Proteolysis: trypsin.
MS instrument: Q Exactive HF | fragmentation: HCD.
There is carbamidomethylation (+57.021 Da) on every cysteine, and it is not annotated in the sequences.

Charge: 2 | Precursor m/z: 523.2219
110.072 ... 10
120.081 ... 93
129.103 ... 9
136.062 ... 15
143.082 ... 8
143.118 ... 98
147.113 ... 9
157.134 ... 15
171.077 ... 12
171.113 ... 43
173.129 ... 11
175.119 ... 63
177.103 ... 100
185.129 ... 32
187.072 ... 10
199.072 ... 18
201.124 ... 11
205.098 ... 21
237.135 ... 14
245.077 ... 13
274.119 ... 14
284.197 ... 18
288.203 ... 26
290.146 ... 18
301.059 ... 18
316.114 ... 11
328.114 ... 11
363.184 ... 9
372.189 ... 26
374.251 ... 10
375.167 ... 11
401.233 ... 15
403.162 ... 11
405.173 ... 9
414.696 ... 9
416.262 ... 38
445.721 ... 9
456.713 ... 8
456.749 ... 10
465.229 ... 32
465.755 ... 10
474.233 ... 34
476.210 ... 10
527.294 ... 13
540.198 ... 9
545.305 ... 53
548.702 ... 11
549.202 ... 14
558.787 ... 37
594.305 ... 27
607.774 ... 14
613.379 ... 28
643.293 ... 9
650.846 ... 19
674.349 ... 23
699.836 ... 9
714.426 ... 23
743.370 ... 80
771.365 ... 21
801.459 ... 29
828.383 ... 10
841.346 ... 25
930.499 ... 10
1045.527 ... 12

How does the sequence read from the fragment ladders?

Precursor (2+) at m/z 523.2219: neutral mass 1044.429 Da.

y ladder, read from the C-terminal end, beginning with water plus a proton (19.018):
y1 175.119: +156.101 = R
y2 288.203: +113.084 = L/I
y3 416.262: +128.059 = Q
y4 545.305: +129.043 = E
y5 674.349: +129.044 = E
y6 841.346: +166.997 = S(+79.97)
From the last y ion to the whole peptide (MH+): 204.09 = a gap that may be F + G (this step gives no order)

From these steps alone: <204.09>S[Phospho]EEQLR. L is written for L/I.

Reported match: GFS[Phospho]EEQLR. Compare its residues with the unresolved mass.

The gap of 204.09 is GF, calculated 204.090.
The whole peptide comes to 1044.428 Da, against 1044.429 measured.

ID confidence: 99%
Matched peaks: 177.103 (a2), 120.081 (F immonium), 743.370 (y6-H3PO4), 175.119 (y1), 545.305 (y4), 416.262 (y3), 474.233 (precursor-H3PO4++), 372.189 (y6-H3PO4++), 288.203 (y2), 841.346 (y6), 674.349 (y5), 205.098 (b2), 274.119 (b3-H3PO4), 527.294 (y4-H2O), 403.162 (b4-H3PO4), 445.721 (y7-H3PO4++)